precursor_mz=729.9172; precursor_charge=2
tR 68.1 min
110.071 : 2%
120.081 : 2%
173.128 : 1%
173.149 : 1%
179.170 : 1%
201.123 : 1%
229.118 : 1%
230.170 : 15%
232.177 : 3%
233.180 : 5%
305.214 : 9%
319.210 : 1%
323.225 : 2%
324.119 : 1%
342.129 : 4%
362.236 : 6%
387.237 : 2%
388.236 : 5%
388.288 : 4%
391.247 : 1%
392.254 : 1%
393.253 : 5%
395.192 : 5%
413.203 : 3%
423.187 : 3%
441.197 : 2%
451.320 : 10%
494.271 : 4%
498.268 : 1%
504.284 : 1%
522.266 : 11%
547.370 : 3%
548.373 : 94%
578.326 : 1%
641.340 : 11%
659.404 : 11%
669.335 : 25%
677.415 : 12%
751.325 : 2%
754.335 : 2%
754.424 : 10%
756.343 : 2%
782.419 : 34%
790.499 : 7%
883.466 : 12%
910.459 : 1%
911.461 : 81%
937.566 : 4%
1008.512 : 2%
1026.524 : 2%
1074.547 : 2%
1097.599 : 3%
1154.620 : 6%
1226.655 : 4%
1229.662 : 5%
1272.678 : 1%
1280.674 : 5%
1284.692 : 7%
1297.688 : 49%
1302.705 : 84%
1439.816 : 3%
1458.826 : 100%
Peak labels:
precursor 1458.826
y2 548.373
b5 911.461
b4 782.419
b3 669.335
y3 677.415
a5 883.466
y3-H2O 659.404
b2 522.266
a3 641.340
a4 754.424
y1 451.320
cleaved tag 305.214
y4 790.499
b1 362.236
y5 937.566
a2 494.271
y6 1097.599
b6 1008.512
imm(F) 120.081
y4-NH3 2+ 387.237
Top hit: (tmtpro)-GC(cam)FLEPK(tmtpro)
Estimated confidence: 0.99
Monoisotopic mass: 1457.8198 Da
Matched intensity: 64%
Bond coverage: 6 of 6
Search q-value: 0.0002
Observed mass: 1457.820 Da
Stretches of unproven order: none

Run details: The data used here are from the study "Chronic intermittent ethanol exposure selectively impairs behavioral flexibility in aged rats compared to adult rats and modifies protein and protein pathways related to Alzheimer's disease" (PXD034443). The sample originates from Rattus norvegicus. The sample was digested using trypsin. Instrument: Q Exactive HF.